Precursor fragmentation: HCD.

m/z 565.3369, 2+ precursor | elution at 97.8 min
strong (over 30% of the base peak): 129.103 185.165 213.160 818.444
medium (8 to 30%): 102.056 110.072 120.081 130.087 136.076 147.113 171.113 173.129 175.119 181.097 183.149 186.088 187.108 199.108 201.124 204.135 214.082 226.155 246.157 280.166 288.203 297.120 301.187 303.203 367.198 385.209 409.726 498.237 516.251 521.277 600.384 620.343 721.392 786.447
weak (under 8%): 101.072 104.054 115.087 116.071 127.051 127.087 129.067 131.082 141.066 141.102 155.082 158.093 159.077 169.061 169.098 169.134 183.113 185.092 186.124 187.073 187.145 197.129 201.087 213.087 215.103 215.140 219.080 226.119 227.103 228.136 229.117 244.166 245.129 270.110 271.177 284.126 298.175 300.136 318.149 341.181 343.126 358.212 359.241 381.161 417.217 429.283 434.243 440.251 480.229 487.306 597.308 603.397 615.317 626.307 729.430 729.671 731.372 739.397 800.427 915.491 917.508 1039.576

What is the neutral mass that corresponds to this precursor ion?
The expression (m/z − 1.00728) × 2 evaluates to 1128.659 Da.

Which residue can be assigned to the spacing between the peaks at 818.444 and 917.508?
With a residue mass of 99.068, valine (V) matches the gap of 99.064.

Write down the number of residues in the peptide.
Number of residues: 11.

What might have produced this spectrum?
VLVPTVSMVGK (secure, 99%)

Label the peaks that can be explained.
213.160 b2
129.103 y1-H2O
185.165 a2
818.444 y8
521.277 y5
147.113 y1
409.726 y8^2
721.392 y7
280.166 int. VPT-H2O
204.135 y2
620.343 y6
385.209 int. PTVS
187.108 y2-NH3
303.203 y3
130.087 y1-NH3
516.251 int. PTVSM
615.317 int. PTVSMV
434.243 y4
186.124 y2-H2O
298.175 int. VPT
917.508 y9
318.149 int. VSM
300.136 int. VSM-H2O
800.427 y8-H2O
104.054 imm M
417.217 y4-NH3

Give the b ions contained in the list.
b2.

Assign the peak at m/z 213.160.
The peak at m/z 213.160 is the ion b2, which here means the first 2 residues (VL), charge 1+.

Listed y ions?
y1, y2, y3, y4, y5, y6, y7, y8 and y9.

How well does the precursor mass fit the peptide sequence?
The theoretical m/z is 565.3361, which gives an error of +1.4 ppm.